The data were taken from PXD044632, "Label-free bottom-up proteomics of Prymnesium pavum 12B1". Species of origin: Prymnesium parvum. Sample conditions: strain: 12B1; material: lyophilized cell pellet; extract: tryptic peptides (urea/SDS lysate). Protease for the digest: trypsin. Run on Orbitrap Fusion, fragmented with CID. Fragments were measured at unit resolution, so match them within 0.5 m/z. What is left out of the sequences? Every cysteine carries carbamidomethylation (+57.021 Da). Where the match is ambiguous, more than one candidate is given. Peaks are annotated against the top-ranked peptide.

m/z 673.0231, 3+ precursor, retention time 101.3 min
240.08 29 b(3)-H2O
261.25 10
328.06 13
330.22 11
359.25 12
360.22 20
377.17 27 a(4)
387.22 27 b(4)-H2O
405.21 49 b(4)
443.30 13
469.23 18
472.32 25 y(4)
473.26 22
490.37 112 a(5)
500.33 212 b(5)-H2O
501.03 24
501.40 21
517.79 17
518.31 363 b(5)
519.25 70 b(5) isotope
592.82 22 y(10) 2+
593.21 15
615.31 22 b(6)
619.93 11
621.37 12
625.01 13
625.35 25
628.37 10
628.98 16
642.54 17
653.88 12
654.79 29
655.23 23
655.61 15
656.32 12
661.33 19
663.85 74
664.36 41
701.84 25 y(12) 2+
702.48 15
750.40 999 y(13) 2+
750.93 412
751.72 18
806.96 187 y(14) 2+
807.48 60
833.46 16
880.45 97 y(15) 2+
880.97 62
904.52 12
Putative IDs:
#1 GSLFLPFAPTFRPNPNNK (0.90)
Cleavages seen: 6 of 17 | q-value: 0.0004 | Organism: Prymnesium parvum | Neutral mass: 2016.047 Da